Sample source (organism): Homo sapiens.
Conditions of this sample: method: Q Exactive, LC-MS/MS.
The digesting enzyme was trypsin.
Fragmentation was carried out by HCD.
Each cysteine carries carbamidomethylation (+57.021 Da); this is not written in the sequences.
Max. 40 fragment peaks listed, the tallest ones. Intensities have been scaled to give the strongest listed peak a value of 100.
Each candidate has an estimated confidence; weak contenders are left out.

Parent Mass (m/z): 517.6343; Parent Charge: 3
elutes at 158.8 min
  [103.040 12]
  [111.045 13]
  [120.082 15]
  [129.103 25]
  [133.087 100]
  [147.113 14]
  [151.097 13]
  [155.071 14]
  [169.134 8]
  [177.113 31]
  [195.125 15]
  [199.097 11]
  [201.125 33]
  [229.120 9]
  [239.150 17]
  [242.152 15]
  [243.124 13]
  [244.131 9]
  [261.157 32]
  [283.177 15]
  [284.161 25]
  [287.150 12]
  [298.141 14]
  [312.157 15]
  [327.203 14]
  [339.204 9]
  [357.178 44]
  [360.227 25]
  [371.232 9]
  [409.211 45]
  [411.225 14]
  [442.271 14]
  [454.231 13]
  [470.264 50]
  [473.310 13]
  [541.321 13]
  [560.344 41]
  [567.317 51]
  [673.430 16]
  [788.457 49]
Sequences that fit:
#1 IQDLPPVDLSLVNK | firm, 99%
Modifications: none | Chemical formula: C70H119N17O22 | Theoretical neutral mass: 1549.8716 Da | Error: +6.1 ppm | Intensity explained: 60% | Bond coverage: 11 of 13 | Protein's organism: Homo sapiens | Precursor neutral mass: 1549.881 Da | Residues the ladder does not order: I1-Q2, P6-V7
Fragment assignments:
  [103.040 12] <unassigned>
  [111.045 13] <unassigned>
  [120.082 15] <unassigned>
  [129.103 25] <y1-H2O>
  [133.087 100] <unassigned>
  [147.113 14] <y1>
  [151.097 13] <unassigned>
  [155.071 14] <unassigned>
  [169.134 8] <unassigned>
  [177.113 31] <unassigned>
  [195.125 15] <unassigned>
  [199.097 11] <unassigned>
  [201.125 33] <internal LS>
  [229.120 9] <internal DL>
  [239.150 17] <unassigned>
  [242.152 15] <b2>
  [243.124 13] <unassigned>
  [244.131 9] <y2-NH3>
  [261.157 32] <y2>
  [283.177 15] <unassigned>
  [284.161 25] <unassigned>
  [287.150 12] <unassigned>
  [298.141 14] <unassigned>
  [312.157 15] <internal PVD>
  [327.203 14] <internal LVN>
  [339.204 9] <unassigned>
  [357.178 44] <b3>
  [360.227 25] <y3>
  [371.232 9] <unassigned>
  [409.211 45] <internal PPVD>
  [411.225 14] <unassigned>
  [442.271 14] <a4>
  [454.231 13] <internal QDLP>
  [470.264 50] <b4>
  [473.310 13] <y4>
  [541.321 13] <y10^2>
  [560.344 41] <y5>
  [567.317 51] <b5>
  [673.430 16] <y6>
  [788.457 49] <y7>